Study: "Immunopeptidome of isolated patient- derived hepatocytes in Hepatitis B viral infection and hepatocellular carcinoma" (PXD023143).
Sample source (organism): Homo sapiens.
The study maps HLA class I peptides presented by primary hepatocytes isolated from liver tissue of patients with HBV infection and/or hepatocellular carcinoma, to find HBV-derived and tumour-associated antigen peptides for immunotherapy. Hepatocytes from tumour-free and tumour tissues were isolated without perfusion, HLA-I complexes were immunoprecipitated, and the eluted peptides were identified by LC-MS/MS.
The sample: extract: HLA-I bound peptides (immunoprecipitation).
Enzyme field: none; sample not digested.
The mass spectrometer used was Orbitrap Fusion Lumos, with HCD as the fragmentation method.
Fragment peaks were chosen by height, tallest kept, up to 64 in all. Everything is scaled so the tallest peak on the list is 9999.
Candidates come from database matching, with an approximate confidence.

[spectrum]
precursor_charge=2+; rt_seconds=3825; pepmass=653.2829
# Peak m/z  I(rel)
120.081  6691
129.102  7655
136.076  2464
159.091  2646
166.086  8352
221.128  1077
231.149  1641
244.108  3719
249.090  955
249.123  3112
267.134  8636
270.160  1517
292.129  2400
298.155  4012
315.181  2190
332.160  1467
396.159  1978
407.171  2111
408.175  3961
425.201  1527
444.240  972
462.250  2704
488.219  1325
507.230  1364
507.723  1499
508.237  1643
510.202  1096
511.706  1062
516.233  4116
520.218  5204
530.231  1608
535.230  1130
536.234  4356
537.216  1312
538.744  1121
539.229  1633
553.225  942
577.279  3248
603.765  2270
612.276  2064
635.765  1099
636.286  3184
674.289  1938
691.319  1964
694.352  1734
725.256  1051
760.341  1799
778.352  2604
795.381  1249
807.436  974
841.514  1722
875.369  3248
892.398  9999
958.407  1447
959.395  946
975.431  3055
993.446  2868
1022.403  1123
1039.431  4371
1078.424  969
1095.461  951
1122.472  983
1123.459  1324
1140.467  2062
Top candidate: KWFDNSNM[+15.9949]TF [very high]
Modified residues: oxidation on M8
Elemental formula: C59H80N14O18S
Theoretical neutral mass: 1304.5496 Da
Precursor error: +1.3 ppm
Intensity explained: 54%
Bond coverage: 8 of 9
Protein match: CD302 antigen (CD302, Q8IX05)
Location: 103-112
Precursor neutral mass: 1304.551 Da
Residues the ladder does not order: K1-W2
Fragment ions: {"immonium F": 120.081, "immonium W": 159.091, "y1": 166.086, "int(M[+15.9949]T)": 249.090, "y2-H2O": 249.123, "y2": 267.134, "b2-NH3": 298.155, "b2": 315.181, "y3-H2O": 396.159, "b3-H2O": 444.240, "b3": 462.250, "y4-H2O": 510.202, "b8-NH3++": 511.706, "b8++": 520.218, "b4": 577.279, "b5-NH3": 674.289, "b5": 691.319, "b6-H2O": 760.341, "b6": 778.352, "b7-NH3": 875.369, "b7": 892.398, "b8-CH4SO": 975.431, "b8-NH3": 1022.403, "b8": 1039.431, "b9-H2O": 1122.472, "b9-NH3": 1123.459, "b9": 1140.467}